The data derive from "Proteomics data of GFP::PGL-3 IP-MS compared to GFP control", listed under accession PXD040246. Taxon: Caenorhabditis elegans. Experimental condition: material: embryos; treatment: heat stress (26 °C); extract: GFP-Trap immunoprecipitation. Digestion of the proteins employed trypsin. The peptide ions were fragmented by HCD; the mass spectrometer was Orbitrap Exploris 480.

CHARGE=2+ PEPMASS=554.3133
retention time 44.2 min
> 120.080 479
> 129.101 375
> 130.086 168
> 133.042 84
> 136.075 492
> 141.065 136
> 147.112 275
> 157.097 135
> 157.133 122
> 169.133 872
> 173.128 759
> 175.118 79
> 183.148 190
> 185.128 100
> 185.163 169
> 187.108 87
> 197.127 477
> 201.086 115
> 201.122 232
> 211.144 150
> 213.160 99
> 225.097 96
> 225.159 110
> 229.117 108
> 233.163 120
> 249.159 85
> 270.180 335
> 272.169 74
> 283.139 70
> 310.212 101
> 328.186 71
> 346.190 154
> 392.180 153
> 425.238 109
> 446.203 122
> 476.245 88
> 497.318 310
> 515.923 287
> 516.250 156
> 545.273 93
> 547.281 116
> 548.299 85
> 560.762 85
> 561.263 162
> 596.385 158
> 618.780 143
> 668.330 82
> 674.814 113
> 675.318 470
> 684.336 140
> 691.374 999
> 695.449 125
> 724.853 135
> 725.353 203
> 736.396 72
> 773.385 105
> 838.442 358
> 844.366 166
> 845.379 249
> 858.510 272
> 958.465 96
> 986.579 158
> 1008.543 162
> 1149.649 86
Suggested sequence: VGLFPANYVK
Conf.: very strong
Mods: none | Precursor mass error: -0.3 ppm | Cleavages seen: 5 of 9 | Protein: DreBriN 1/DreBriN-like (Where Drebrin is from Developmentally REgulated BRaIN protein) family homolog (dbn-1, Q9XUT0) | Protein's organism: Caenorhabditis elegans | Precursor neutral mass: 1106.612 Da | Order not fixed by the main ion series: P5-V9
Fragment annotation: 120.080 [imm F]; 129.101 [a2]; 130.086 [y1-NH3]; 136.075 [imm Y]; 147.112 [y1]; 157.097 [b2]; 270.180 [b3]; 283.139 [internal-PAN]; 346.190 [y6(2+)]; 446.203 [internal-PANY]; 545.273 [internal-PANYV]; 691.374 [y6]; 838.442 [y7]; 1008.543 [y9]